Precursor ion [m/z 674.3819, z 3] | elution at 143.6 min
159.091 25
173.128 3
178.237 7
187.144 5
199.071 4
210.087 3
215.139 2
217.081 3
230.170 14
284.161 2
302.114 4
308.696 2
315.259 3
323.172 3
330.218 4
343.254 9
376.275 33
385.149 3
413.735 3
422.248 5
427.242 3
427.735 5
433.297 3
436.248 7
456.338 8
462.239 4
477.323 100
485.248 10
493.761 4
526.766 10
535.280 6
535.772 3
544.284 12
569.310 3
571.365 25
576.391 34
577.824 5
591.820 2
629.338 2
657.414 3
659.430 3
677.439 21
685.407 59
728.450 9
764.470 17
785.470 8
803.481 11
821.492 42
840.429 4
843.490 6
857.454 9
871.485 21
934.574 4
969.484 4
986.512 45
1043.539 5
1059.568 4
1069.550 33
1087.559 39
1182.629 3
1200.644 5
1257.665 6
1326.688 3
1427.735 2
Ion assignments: 159.09: imm W; 187.14: int. TL-CO; 199.07: int. DT-H2O; 215.14: int. TL; 217.08: int. DT; 230.17: intact tag; 302.11: int. WD; 315.26: a1; 330.22: y4-H2O²⁺; 343.25: b1; 376.28: y1; 456.34: b2; 477.32: y2; 571.37: b3; 576.39: y3; 657.41: a4; 659.43: y4-H2O; 677.44: y4; 685.41: b4; 764.47: y5; 803.48: y6-H2O; 821.49: y6; 843.49: a5; 871.49: b5; 934.57: y7; 969.48: b6-NH3; 986.51: b6; 1059.57: a7; 1069.55: b7-H2O; 1087.56: b7; 1182.63: b8-H2O; 1200.64: b8; 1257.67: b9; 1326.69: b10-H2O; 1427.74: b11-H2O
Possible sequences: {"[TMT6plex]-LLDNWDTLGSTVTK[TMT6plex]": "99%"}
Mods: a TMT 6/10/11-plex tag on the N-terminus and a TMT 6/10/11-plex tag on K14
Chemical formula: C85[13C]8H151N19[15N]2O28
Monoisotopic mass: 2020.1247 Da
Mass error: -0.4 ppm
Intensity explained: 81%
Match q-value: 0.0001
Protein match: Apolipoprotein A-I (APOA1, A0ABI7YH13)
Residues: 119-132
Neutral mass: 2020.124 Da
Residues the ladder does not order: none

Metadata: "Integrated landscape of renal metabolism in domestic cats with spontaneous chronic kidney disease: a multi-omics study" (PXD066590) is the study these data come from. Sample source (organism): Felis catus. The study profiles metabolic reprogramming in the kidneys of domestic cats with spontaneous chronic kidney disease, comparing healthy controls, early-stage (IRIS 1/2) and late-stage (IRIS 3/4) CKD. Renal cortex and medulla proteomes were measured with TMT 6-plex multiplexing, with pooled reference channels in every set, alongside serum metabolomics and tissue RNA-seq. Recorded for this sample: material: kidney medulla. The protein sample was treated with trypsin for digestion. Acquired on Orbitrap Fusion Lumos.